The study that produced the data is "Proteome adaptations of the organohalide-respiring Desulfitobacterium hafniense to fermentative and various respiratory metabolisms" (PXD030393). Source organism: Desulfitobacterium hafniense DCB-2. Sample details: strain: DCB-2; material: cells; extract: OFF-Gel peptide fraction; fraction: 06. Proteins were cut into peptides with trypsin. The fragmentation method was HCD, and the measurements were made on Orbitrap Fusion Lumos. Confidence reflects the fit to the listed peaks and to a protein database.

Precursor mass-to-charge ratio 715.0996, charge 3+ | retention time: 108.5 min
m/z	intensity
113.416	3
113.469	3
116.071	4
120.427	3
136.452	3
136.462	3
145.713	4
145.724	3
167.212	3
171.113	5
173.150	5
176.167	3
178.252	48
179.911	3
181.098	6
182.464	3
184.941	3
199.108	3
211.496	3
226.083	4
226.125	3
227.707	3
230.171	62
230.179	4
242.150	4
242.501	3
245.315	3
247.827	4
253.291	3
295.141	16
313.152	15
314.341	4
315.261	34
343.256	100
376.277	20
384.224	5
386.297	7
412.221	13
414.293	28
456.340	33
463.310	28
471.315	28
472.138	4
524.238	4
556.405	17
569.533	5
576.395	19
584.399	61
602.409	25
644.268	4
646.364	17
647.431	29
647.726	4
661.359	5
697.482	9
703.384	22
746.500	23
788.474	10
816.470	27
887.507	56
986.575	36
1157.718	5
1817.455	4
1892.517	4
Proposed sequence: [TMT6plex]-LSTDGLAVPTNVVALSK[TMT6plex]
Confidence: very strong, 99%
Modifications: a TMT 6/10/11-plex tag on the N-terminus and a TMT 6/10/11-plex tag on K17 | Chemical formula: C90[13C]8H169N21[15N]2O29 | Intensity explained: 60% | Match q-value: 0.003 | Protein match: Putative cell wall binding repeat 2-containing protein (Dhaf_4482, B8FWI5) | Position in protein: 609-625 | Taxon: Desulfitobacterium hafniense | Termini: one end was not made by the enzyme | Residues the ladder does not order: S2-D4, P9-V12
Fragment assignments: 376.28 -> y1, 463.31 -> y2, 576.40 -> y3, 647.43 -> y4, 746.50 -> y5, 1157.72 -> y9, 343.26 -> b1, 646.36 -> b4, 703.38 -> b5, 816.47 -> b6, 887.51 -> b7, 986.58 -> b8, 315.26 -> a1, 788.47 -> a6, 171.11 -> GL internal, 181.10 -> PT-H2O internal, 199.11 -> PT internal, 242.15 -> GLA internal, 295.14 -> PTN-H2O internal, 313.15 -> PTN internal, 384.22 -> NVVA internal, 412.22 -> VPTN internal, 230.17 -> whole tag